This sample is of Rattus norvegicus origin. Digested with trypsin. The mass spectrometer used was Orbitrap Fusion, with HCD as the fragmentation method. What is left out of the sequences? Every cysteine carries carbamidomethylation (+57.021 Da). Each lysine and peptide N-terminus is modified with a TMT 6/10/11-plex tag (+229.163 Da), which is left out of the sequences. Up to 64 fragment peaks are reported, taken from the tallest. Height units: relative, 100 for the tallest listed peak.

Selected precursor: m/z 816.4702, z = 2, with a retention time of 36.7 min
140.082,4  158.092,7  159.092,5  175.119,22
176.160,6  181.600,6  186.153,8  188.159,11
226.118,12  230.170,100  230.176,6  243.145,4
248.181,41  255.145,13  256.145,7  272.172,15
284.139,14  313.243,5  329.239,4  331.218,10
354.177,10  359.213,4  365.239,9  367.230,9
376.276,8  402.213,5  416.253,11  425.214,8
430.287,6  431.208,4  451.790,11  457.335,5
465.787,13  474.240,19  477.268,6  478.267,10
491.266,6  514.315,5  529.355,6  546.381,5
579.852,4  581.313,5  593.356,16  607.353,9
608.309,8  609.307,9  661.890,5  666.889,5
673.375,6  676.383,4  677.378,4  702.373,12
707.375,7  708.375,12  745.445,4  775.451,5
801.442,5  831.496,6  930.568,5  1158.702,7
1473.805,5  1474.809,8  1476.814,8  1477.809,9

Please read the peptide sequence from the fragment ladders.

The precursor has m/z 816.4702 and charge 2+, which gives a neutral mass of 1630.926 Da.

y ladder, starting at 19.018 for water plus a proton, read from the C-terminus:
y1 175.119: +156.101 = R
y2 272.172: +97.053 = P
y(n) 702.373: +430.201 = an unassigned stretch
y(n) 801.442: +99.069 = V
y(n) 1158.702: +357.260 = K(+229.16)
MH+ minus the last y ion: 473.23 = a gap that may be D + E, or M(+15.99) + P, after taking off the terminal +229.16 (this step gives no order)

b ladder, starting at 1.007 for a proton, read from the N-terminus:
b1 359.213: +358.206 = E with the terminal +229.16
b2 474.240: +115.027 = D
b3 831.496: +357.256 = K(+229.16)
b4 930.568: +99.072 = V

Partial sequence: EDKV{430.201}PR.

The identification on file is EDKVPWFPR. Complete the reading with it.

430.201 = PWF (calculated 430.200)
The peptide's calculated mass is 1630.924 Da.

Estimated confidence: confident, 99%
Fragment annotation:
| m/z | ion |
|---|---|
| 230.170 | intact tag |
| 175.119 | y1 |
| 474.240 | b2 |
| 272.172 | y2 |
| 255.145 | y2-NH3 |
| 465.787 | b4^2+ |
| 702.373 | y5 |
| 331.218 | a1 |
| 607.353 | b6^2+ |
| 1158.702 | y7 |
| 158.092 | y1-NH3 |
| 831.496 | b3 |
| 402.213 | y3-NH3 |
| 514.315 | b5^2+ |
| 159.092 | imm(W) |
| 930.568 | b4 |
| 801.442 | y6 |
| 431.208 | int(PWF) |
| 359.213 | b1 |
| 579.852 | y7^2+ |